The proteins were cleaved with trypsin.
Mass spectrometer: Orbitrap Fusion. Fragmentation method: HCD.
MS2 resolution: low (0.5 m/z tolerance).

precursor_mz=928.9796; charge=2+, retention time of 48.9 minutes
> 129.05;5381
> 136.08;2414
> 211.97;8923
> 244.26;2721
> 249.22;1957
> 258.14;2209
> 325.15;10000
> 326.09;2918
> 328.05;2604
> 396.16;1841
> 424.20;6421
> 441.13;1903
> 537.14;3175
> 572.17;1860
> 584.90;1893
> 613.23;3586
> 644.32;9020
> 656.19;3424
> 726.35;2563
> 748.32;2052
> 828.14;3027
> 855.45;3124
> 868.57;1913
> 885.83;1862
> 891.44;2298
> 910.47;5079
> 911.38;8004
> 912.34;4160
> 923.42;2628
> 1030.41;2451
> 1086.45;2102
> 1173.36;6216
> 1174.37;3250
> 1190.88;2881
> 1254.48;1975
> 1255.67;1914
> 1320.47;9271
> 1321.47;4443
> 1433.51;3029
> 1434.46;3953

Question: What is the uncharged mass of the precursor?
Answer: 1855.945 Da. Working: subtract the proton mass 1.00728 from the m/z, then multiply by 2.

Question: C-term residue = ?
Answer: Lysine, i.e. K.

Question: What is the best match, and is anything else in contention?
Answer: PNIVLFSGSSHQDLSQK
How sure: 99%
Runners-up: -

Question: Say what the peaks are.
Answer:
  325.15 b3
  1320.47 y12
  211.97 b2
  424.20 b4
  1173.36 y11
  129.05 y1-H2O
  1321.47 y12 isotope
  656.19 a6
  1174.37 y11 isotope
  537.14 b5
  855.45 y7
  1433.51 y13
  828.14 b8
  258.14 y2-NH3
  1086.45 y10
  748.32 b14 2+
  572.17 y5-H2O
  396.16 a4